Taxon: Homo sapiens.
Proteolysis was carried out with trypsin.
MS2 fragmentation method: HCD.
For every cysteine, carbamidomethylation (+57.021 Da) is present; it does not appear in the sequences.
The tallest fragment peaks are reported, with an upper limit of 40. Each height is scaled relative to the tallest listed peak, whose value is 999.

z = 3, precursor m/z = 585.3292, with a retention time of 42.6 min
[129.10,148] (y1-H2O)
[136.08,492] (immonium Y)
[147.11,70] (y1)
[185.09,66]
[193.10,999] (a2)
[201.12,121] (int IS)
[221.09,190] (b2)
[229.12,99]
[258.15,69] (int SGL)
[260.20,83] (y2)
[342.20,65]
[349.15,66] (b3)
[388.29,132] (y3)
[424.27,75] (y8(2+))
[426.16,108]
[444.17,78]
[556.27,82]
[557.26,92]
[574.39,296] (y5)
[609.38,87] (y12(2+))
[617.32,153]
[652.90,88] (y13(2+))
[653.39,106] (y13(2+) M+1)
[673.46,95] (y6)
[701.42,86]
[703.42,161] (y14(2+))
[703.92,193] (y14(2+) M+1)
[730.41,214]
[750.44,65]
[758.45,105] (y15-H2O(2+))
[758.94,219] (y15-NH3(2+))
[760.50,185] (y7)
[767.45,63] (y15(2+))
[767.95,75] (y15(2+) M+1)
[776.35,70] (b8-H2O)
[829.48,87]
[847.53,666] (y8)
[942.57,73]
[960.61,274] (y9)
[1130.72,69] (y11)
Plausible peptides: {"GYQTSSGLISSVSVKLK": 0.99}
Chemical formula: C77H132N20O26; Monoisotopic mass: 1752.9622 Da; Error: +2.1 ppm; Share of listed intensity explained: 80%; Protein match: P2X purinoceptor 1 (P2RX1, P51575); Protein's organism: Homo sapiens; Observed mass: 1752.966 Da; Order taken from the database: G1-Y2, G7-L8, S13-V14